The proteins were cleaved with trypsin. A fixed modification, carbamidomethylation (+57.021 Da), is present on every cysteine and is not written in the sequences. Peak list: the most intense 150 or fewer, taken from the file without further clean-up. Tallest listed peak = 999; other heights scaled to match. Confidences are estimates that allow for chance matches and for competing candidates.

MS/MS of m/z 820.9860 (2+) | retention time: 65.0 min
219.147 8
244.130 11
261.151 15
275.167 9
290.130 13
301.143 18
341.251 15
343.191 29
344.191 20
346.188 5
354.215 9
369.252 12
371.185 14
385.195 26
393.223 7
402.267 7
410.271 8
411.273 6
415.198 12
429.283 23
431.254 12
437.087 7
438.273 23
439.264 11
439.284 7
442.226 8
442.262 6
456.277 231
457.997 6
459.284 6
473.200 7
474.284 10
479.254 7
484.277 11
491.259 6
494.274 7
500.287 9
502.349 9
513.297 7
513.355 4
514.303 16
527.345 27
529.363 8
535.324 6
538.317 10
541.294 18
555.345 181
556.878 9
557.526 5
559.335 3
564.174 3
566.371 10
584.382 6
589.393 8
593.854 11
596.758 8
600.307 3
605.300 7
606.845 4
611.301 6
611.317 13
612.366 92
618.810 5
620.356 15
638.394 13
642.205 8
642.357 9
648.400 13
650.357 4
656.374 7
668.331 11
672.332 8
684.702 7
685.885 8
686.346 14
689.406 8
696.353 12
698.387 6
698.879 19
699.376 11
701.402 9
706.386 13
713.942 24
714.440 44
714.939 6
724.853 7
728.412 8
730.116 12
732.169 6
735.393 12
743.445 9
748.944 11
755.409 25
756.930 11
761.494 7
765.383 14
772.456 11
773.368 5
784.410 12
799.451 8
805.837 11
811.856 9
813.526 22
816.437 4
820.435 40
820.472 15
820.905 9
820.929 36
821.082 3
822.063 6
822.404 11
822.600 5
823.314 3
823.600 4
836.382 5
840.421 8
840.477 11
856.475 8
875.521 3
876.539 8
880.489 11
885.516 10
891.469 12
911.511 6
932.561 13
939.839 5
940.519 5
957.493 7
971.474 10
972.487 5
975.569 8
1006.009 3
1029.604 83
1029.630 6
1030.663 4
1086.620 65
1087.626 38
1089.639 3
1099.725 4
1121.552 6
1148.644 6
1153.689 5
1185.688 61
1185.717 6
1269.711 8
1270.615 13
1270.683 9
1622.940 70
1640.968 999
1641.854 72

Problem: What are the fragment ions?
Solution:
y4+ 402.267
y6+ 648.400
y7+ 761.494
y8+ 875.521
y8++ 438.273
y9+ 932.561
y10+ 1029.604
y11+ 1086.620
y12+ 1185.688
y14++ 713.942
b3+ 343.191
b4+ 456.277
b5+ 555.345
b6+ 612.366
b9+ 880.489
b12++ 620.356
b4-NH3+ 439.264
b5-NH3+ 538.317
b10-H2O+ 975.569
parent+ 1640.968
int. KIV 341.251
y11+ M+1 1087.626

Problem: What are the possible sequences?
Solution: VDKIVGPGNIFVALAK [very high]

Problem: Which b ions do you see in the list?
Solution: b3, b4, b5, b6, b9 and b12.

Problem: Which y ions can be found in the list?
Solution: y4, y6, y7, y8, y9, y10, y11, y12 and y14.

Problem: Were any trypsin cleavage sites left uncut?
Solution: No cut occurred after K3, so the count is 1.